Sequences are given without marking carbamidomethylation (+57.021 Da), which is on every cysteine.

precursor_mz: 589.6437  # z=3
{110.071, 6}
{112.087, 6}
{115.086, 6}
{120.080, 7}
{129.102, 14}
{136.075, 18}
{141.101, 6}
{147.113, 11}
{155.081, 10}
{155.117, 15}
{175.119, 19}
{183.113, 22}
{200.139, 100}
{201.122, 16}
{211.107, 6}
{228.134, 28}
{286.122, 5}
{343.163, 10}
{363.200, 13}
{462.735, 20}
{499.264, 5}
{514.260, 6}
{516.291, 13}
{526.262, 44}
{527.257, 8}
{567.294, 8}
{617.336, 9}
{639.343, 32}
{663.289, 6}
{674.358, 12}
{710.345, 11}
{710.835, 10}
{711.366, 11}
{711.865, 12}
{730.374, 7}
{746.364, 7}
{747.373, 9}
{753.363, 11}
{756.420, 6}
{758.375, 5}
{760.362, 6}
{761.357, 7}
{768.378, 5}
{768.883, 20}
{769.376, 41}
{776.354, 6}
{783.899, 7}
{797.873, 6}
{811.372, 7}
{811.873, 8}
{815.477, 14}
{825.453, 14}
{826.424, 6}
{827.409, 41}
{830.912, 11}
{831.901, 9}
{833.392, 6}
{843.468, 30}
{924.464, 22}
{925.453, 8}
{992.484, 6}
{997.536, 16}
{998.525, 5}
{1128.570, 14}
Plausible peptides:
1. LSLRQTGSPGMIYSTR (0.99)
PTMs: none
Molecular formula: C75H127N23O24S
Mass error: -3.0 ppm
Share of listed intensity explained: 42%
Backbone bonds with an ion: 8 of 15
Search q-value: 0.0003
Measured neutral mass: 1765.909 Da
Stretches of unproven order: L1-S2, L3-S8, S14-T15
Marked peaks:
{110.071, 6} (?)
{112.087, 6} (imm(R-NH3))
{115.086, 6} (?)
{120.080, 7} (?)
{129.102, 14} (?)
{136.075, 18} (imm(Y))
{141.101, 6} (?)
{147.113, 11} (?)
{155.081, 10} (?)
{155.117, 15} (?)
{175.119, 19} (y_1)
{183.113, 22} (b_2-H2O)
{200.139, 100} (?)
{201.122, 16} (b_2)
{211.107, 6} (?)
{228.134, 28} (?)
{286.122, 5} (internal PGM)
{343.163, 10} (internal TGSP)
{363.200, 13} (y_3)
{462.735, 20} (y_8++)
{499.264, 5} (?)
{514.260, 6} (?)
{516.291, 13} (?)
{526.262, 44} (y_4)
{527.257, 8} (?)
{567.294, 8} (?)
{617.336, 9} (?)
{639.343, 32} (y_5)
{663.289, 6} (?)
{674.358, 12} (?)
{710.345, 11} (?)
{710.835, 10} (?)
{711.366, 11} (?)
{711.865, 12} (?)
{730.374, 7} (?)
{746.364, 7} (?)
{747.373, 9} (?)
{753.363, 11} (y_6-NH3)
{756.420, 6} (?)
{758.375, 5} (?)
{760.362, 6} (?)
{761.357, 7} (?)
{768.378, 5} (?)
{768.883, 20} (?)
{769.376, 41} (?)
{776.354, 6} (?)
{783.899, 7} (y_14++)
{797.873, 6} (?)
{811.372, 7} (?)
{811.873, 8} (?)
{815.477, 14} (a_8)
{825.453, 14} (b_8-H2O)
{826.424, 6} (?)
{827.409, 41} (y_7)
{830.912, 11} (?)
{831.901, 9} (?)
{833.392, 6} (?)
{843.468, 30} (b_8)
{924.464, 22} (y_8)
{925.453, 8} (?)
{992.484, 6} (?)
{997.536, 16} (b_10)
{998.525, 5} (?)
{1128.570, 14} (b_11)

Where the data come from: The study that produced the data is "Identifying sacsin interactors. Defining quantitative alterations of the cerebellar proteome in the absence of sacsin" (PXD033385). The study's record names Homo sapiens and Mus musculus. Recorded for this sample: strain: C57BL/6; material: cerebellum; genotype: wild type; extract: whole tissue lysate (8 M urea); method: Orbitrap Exploris 480. Proteins were digested with trypsin. Fragmentation | HCD.